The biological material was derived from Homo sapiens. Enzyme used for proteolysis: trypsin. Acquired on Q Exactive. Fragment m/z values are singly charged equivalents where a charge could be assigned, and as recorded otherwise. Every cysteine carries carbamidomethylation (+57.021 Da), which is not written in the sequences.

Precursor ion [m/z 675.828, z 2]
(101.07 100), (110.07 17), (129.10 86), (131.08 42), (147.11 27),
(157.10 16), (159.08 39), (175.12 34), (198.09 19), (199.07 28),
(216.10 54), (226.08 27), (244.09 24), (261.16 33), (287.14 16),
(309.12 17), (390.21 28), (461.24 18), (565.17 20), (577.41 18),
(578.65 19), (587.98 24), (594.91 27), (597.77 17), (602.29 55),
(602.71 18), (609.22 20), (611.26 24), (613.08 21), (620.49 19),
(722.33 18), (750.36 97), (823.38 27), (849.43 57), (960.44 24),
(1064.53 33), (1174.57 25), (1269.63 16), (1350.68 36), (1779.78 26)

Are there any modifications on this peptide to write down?
None to report.

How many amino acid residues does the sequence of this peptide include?
Residue count: 13.

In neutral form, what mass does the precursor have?
1349.641 Da, found by subtracting 1.00728 from the m/z and multiplying the difference by 2.

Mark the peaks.
y_1 (147.11); y_2 (261.16); y_4 (461.24); y_7 (750.36); y_8 (849.43); y_10 (1064.53); b_2 (159.08); b_3 (287.14); y_1-H2O (129.10); y_11-H2O (1174.57); a_2 (131.08); immonium Q (101.07)

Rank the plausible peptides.
SAQSQVSTTAENK [secure]

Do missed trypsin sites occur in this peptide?
The peptide contains none.